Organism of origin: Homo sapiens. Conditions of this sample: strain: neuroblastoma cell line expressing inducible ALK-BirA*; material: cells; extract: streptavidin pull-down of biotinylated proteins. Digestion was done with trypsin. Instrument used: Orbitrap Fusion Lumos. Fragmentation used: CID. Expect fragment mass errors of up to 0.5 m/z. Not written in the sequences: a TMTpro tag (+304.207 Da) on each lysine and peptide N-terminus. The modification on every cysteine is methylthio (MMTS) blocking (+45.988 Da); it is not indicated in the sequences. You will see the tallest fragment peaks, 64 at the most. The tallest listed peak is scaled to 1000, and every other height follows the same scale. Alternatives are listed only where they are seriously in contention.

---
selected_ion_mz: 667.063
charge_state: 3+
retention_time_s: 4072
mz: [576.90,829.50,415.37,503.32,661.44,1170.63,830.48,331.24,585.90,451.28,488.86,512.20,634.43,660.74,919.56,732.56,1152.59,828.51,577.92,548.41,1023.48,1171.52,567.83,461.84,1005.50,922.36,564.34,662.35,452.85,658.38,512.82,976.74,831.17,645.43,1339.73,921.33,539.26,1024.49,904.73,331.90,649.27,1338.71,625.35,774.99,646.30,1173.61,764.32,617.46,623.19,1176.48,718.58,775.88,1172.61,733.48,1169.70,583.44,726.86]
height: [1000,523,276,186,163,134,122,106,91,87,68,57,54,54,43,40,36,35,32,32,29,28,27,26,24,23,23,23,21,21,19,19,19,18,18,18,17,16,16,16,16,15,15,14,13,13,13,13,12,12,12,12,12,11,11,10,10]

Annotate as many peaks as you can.
y1+ = 451.28, y3+ = 661.44, y3++ = 331.24, y4+ = 732.56, y5+ = 829.50, y5++ = 415.37, y6++ = 488.86, b7+ = 922.36, b7++ = 461.84, b8+ = 1023.48, b8++ = 512.20, b9+ = 1170.63, b9++ = 585.90, b10++ = 634.43, b11+ = 1338.71, b7-H2O++ = 452.85, b8-H2O+ = 1005.50, b8-H2O++ = 503.32, b9-H2O+ = 1152.59, b9-H2O++ = 576.90, y3+ isotope = 662.35, y4+ isotope = 733.48, y5+ isotope = 830.48, b8+ isotope = 1024.49, b9+ isotope = 1171.52

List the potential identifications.
SATVTSATFPAPIK (confidence 99%)

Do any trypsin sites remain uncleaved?
No, none.